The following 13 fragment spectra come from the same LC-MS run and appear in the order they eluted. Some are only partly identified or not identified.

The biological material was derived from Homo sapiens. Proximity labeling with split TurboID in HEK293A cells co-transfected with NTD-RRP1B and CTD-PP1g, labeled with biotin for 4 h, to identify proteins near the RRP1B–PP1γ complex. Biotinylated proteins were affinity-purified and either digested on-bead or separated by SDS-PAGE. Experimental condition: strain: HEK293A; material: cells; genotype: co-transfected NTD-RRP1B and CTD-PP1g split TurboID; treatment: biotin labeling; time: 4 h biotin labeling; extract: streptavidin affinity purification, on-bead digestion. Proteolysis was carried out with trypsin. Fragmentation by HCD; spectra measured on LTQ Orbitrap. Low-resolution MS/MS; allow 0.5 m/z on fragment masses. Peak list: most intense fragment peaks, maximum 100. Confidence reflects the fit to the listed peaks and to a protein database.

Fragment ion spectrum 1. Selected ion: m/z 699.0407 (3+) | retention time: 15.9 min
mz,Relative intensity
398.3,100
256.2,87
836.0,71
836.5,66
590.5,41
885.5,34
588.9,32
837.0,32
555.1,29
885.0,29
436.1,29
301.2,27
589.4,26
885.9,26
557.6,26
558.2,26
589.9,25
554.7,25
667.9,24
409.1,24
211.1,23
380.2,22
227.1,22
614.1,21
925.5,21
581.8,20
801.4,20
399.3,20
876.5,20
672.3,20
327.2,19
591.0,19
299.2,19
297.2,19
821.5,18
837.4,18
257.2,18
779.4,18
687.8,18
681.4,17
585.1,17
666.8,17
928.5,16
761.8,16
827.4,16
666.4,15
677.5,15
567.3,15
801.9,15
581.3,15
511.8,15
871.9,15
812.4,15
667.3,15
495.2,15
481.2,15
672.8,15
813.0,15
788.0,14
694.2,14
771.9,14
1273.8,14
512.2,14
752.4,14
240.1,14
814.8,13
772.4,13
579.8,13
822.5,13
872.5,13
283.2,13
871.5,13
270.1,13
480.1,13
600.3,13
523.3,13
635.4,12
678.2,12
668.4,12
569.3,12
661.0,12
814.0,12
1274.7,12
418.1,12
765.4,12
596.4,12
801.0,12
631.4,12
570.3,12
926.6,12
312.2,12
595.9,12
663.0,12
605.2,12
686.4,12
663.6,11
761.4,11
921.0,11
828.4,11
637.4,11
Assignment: ASPAAPADGAAPAQPSIRYRK, very low
Ion assignments:
256.2	b_3+
327.2	b_4+
380.2	b_5-H2O+
398.3	b_5+
399.3	b_5+ M+1
495.2	b_6+
588.9	b_14++
590.5	y_17+++
637.4	b_15++
765.4	y_14++
801.0	y_15++
885.5	y_17++
1273.8	b_15+
1274.7	b_15+ M+1

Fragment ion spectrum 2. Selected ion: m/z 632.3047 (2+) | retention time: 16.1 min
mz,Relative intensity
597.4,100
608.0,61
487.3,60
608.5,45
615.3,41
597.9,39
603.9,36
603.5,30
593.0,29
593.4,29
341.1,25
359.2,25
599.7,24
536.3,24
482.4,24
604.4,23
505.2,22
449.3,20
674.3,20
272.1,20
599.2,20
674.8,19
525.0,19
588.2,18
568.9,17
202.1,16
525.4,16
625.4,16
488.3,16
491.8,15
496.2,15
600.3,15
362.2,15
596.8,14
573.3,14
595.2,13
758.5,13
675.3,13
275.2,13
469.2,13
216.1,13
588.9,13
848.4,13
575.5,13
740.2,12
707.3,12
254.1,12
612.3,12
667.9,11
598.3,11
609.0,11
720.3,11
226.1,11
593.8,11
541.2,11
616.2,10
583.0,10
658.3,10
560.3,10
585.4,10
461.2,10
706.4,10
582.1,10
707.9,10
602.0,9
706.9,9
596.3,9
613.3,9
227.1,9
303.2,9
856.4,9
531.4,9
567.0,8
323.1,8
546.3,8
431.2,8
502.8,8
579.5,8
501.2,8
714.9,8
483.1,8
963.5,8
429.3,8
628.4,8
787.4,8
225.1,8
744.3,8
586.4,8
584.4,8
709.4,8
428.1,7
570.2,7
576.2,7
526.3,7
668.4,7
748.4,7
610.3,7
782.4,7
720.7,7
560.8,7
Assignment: no peptide assigned

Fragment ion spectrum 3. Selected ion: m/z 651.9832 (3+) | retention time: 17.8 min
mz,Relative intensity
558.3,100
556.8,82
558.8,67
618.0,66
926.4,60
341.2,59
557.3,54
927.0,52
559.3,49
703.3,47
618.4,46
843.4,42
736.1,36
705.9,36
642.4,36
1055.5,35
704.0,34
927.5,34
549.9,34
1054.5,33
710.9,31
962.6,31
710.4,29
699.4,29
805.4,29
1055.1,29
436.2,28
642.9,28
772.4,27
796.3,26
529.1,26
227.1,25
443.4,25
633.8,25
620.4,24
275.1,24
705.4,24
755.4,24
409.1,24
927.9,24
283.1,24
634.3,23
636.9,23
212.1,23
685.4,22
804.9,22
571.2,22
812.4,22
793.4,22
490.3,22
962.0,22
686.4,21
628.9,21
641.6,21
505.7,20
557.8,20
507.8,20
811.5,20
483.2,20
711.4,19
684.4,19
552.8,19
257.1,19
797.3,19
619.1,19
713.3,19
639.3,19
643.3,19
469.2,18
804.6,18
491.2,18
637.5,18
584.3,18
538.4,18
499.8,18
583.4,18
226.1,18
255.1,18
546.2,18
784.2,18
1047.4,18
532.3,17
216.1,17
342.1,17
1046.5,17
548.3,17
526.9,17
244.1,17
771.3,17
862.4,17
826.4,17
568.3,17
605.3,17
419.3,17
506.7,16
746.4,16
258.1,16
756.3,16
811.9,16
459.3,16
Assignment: no peptide assigned

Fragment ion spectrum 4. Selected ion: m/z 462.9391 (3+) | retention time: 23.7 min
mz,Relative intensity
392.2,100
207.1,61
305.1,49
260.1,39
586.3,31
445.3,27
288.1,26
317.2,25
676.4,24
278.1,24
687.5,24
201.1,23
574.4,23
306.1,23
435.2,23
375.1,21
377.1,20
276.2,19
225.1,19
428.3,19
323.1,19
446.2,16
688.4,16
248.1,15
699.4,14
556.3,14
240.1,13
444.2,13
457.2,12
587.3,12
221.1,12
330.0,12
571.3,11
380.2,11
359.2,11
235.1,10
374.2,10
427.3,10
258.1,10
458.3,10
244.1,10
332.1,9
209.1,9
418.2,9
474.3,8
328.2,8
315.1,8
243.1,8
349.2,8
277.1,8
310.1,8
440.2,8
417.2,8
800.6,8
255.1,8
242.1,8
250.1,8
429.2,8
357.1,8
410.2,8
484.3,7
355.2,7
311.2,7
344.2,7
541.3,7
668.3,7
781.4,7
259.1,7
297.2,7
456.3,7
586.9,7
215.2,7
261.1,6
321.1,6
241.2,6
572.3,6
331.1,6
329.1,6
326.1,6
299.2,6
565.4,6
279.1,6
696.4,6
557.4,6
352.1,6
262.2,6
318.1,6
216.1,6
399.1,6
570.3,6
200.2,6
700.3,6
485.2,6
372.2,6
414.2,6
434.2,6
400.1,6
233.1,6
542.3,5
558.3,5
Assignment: none found

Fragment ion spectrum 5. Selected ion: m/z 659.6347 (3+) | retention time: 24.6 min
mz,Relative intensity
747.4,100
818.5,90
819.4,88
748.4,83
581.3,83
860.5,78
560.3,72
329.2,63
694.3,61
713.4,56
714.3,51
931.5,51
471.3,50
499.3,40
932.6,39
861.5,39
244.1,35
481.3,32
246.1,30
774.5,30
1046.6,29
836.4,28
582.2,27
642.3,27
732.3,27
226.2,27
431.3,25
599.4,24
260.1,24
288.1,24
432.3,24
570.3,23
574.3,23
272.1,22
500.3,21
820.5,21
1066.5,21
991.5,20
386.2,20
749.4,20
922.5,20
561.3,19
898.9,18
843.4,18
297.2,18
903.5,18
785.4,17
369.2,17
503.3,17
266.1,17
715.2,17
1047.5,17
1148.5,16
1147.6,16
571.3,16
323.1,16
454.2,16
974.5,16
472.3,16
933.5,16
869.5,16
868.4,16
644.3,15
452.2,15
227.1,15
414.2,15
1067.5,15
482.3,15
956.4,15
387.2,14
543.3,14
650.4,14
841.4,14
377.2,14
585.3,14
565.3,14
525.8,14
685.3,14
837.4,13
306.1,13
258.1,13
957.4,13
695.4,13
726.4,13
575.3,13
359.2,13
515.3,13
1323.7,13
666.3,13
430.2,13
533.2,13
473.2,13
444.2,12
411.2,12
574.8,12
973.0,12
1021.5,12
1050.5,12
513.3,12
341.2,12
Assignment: no reliable match

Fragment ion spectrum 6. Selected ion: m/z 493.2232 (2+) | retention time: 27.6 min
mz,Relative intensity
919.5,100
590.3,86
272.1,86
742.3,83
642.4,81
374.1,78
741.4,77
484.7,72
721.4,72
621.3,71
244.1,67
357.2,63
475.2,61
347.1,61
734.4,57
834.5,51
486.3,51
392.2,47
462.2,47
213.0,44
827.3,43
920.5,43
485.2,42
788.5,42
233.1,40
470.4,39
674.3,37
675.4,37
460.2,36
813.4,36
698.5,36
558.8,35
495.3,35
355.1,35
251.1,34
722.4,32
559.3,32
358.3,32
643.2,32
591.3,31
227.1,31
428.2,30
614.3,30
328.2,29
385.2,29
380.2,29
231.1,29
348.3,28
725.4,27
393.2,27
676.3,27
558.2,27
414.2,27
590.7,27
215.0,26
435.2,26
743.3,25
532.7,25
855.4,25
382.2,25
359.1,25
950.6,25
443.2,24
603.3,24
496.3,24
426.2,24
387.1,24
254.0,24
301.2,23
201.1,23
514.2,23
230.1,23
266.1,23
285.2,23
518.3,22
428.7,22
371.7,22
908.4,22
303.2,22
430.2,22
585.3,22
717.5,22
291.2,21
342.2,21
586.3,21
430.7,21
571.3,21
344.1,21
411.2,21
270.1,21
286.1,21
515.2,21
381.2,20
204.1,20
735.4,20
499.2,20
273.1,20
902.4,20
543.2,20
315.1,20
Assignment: no peptide assigned

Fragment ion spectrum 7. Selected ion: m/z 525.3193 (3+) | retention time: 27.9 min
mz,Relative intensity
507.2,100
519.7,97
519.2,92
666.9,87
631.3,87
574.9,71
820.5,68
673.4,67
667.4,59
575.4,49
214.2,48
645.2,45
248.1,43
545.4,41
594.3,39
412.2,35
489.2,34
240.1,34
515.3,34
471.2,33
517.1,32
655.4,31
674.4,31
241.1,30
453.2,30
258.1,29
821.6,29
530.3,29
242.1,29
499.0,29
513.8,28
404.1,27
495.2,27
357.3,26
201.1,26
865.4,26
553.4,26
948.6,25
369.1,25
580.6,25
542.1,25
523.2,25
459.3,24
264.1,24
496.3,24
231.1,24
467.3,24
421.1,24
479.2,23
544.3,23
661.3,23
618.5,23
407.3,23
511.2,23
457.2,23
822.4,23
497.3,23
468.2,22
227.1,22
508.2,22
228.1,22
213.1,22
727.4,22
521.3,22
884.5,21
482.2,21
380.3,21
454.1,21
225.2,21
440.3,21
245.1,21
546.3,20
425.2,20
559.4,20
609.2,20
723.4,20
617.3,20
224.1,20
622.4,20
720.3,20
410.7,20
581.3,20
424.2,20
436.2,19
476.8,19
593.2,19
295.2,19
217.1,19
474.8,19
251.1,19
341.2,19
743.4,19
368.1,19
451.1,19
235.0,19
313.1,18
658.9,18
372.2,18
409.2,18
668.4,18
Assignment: QLALAEKFKELKR, very high
Ion assignments:
214.2	a_2+
224.1	b_2-H2O+
295.2	b_3-H2O+
313.1	b_3+
410.7	y_6++
474.8	y_7++
515.3	b_9++
519.7	precursor-H2O+++
545.4	y_4+
574.9	y_9++
631.3	y_10++
666.9	y_11++
673.4	y_5+
674.4	y_5+ M+1
723.4	y_12++
820.5	y_6+
821.6	y_6+ M+1
948.6	y_7+

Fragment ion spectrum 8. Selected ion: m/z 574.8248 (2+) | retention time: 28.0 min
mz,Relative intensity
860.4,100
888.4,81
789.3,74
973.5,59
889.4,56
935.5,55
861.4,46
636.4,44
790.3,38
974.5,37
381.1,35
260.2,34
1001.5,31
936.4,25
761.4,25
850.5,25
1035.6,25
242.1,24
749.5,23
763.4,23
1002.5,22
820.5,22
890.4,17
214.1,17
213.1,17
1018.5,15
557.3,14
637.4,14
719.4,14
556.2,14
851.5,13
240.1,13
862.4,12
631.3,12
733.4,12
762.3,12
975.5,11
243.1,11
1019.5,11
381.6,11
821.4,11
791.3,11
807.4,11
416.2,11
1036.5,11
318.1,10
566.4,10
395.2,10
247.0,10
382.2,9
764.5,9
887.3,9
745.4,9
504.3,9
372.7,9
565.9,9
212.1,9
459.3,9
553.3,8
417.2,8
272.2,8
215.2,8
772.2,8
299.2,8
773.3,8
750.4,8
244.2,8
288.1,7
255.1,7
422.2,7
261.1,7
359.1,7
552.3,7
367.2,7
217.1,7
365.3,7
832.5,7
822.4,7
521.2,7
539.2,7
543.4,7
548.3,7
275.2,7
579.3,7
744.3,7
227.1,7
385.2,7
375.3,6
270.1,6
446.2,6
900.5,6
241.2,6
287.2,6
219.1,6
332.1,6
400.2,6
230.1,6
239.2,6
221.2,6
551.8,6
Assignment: unassigned

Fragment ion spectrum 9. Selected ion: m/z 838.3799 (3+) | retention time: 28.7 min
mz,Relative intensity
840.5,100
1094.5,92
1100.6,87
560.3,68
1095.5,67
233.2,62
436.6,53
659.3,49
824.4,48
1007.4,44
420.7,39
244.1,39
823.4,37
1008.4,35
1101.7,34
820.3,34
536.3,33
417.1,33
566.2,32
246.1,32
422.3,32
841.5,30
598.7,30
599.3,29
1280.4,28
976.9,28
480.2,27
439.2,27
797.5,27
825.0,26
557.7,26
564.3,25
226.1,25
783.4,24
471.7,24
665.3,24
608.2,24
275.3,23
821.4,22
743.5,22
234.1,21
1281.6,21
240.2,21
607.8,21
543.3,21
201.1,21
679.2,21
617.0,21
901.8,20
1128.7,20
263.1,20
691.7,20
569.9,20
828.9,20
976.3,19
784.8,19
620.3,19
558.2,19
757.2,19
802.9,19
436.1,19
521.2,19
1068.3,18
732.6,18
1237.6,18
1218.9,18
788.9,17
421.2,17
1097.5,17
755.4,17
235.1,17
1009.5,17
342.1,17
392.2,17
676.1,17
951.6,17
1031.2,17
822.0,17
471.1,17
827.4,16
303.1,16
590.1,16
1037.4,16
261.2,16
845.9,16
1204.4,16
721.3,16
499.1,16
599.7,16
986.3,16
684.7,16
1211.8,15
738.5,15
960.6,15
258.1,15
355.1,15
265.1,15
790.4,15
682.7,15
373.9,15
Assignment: no reliable match

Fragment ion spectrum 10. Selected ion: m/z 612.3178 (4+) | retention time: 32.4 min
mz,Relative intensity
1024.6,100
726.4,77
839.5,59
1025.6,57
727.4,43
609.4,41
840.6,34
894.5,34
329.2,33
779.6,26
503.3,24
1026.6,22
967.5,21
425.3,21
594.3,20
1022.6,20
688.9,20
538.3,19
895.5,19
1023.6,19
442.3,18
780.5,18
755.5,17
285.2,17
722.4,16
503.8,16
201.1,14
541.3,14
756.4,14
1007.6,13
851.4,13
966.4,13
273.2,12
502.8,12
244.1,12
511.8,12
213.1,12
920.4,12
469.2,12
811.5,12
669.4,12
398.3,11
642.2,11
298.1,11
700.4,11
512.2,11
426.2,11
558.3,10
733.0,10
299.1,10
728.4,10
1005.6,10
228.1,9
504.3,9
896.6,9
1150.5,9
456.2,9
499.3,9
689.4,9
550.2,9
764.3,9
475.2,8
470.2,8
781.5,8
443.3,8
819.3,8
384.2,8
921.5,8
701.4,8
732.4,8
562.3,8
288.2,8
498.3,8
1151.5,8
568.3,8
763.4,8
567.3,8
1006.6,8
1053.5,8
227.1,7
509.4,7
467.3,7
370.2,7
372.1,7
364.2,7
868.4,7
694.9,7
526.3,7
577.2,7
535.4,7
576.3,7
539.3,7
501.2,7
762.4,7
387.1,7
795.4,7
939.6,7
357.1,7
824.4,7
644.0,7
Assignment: GKSVPHYAAIEPDGNGLMIVSYK, high
Ion assignments:
273.2	b_3+
372.1	b_4+
469.2	b_5+
609.4	y_5+
722.4	y_6-H2O+
839.5	y_16++
894.5	b_9-NH3+
895.5	b_9-NH3+ M+1
1007.6	b_10-NH3+ or y_9-NH3+
1024.6	y_9+ or b_10+
1150.5	b_22++

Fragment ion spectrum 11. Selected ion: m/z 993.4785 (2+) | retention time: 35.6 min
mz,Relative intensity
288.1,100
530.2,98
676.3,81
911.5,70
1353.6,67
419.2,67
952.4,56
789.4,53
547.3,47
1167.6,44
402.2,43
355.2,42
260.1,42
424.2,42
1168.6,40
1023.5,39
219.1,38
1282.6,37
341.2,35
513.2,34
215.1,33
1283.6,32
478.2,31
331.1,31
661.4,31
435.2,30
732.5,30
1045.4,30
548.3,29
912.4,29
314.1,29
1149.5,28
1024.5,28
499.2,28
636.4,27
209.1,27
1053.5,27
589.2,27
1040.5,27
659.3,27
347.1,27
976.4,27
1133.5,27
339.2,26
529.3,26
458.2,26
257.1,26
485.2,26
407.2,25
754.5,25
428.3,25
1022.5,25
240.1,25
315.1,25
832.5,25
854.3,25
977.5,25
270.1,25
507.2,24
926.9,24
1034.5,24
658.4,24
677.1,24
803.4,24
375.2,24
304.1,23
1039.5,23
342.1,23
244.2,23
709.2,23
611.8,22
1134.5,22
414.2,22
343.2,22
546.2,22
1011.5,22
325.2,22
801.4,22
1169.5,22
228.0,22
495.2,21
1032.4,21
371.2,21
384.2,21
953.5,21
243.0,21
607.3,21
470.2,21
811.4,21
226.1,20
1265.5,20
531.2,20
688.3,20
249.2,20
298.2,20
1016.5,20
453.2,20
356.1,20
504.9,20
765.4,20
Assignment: unidentified

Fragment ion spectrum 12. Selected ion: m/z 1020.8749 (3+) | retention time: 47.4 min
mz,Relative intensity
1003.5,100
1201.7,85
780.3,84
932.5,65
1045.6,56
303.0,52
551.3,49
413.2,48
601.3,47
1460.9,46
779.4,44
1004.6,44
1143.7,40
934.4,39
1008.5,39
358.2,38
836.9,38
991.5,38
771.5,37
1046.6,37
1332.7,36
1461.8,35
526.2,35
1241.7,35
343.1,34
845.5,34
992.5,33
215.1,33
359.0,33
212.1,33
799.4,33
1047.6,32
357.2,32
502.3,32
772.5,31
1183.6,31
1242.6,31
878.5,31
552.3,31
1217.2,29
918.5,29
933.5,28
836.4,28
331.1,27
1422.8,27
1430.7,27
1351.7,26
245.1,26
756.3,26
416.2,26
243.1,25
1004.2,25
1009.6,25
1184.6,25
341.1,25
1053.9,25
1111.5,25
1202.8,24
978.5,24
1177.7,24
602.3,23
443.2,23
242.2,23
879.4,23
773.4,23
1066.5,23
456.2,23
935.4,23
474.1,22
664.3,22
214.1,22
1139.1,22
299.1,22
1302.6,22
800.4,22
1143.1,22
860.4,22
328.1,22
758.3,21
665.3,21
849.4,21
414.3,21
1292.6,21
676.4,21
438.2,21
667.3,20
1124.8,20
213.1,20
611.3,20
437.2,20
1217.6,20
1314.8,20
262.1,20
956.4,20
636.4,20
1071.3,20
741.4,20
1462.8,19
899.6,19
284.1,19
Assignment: unknown

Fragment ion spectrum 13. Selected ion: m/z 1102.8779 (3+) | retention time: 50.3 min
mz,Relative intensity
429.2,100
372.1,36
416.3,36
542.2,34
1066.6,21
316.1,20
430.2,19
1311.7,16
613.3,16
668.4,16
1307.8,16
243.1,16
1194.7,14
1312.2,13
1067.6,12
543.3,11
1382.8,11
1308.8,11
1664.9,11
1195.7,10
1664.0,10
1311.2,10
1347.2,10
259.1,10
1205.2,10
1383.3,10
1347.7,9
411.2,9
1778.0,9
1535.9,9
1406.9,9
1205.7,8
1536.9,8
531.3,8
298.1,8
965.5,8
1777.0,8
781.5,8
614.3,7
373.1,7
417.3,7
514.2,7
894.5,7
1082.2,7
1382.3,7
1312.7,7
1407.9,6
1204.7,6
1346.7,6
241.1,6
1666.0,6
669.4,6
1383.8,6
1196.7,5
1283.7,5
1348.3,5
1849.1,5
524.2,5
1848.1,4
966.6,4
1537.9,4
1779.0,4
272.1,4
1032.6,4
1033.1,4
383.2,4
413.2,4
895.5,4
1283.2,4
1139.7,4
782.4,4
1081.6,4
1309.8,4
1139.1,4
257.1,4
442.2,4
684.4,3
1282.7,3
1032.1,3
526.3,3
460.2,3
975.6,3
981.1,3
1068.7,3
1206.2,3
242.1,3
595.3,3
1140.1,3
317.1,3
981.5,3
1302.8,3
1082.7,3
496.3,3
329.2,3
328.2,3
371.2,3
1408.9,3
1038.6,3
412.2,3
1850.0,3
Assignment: none found